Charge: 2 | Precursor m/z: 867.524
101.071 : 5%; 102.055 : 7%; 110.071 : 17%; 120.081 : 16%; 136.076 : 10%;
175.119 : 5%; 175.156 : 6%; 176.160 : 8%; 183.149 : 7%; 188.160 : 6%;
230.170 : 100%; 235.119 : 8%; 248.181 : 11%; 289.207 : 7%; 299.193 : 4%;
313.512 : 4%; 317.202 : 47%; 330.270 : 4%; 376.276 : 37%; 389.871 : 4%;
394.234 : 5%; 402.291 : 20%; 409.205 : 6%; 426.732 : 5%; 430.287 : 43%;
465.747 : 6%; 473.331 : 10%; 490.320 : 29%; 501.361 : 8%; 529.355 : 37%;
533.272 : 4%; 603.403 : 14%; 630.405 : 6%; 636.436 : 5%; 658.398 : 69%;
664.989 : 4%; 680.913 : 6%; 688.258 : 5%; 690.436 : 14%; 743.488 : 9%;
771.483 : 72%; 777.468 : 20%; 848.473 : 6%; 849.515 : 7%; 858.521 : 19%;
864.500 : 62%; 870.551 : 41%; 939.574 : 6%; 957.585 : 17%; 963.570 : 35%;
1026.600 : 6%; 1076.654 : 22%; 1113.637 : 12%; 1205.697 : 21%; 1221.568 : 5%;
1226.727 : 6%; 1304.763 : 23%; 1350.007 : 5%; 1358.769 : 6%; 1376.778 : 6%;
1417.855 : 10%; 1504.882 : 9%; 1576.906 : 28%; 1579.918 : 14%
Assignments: 376.28 -> y1+, 490.32 -> y2+, 603.40 -> y3+, 690.44 -> y4+, 777.47 -> y5+, 864.50 -> y6+, 963.57 -> y7+, 1076.65 -> y8+, 1205.70 -> y9+, 1304.76 -> y10+, 1417.86 -> y11+, 317.20 -> b1+, 430.29 -> b2+, 529.36 -> b3+, 658.40 -> b4+, 771.48 -> b5+, 870.55 -> b6+, 957.59 -> b7+, 1358.77 -> b11+, 939.57 -> b7-H2O+, 1026.60 -> b8-H2O+, 1113.64 -> b9-H2O+, 1226.73 -> b10-H2O+, 289.21 -> a1+, 402.29 -> a2+, 501.36 -> a3+, 630.41 -> a4+, 743.49 -> a5+, 858.52 -> prec-H2O++, 102.06 -> imm E, 230.17 -> cleaved tag
Candidate sequences:
* (tmt)-SIVELVSSSLNK(tmt) (0.99)
Chemical formula: C71[13C]8H138N16[15N]2O24
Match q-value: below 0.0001
Protein's organism: Felis catus
Neutral mass: 1733.033 Da
Residues whose order the peaks leave open: none

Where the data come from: The sample comes from Felis catus. Recorded for this sample: material: kidney medulla. The digestion used trypsin. Spectra were acquired on Orbitrap Fusion Lumos.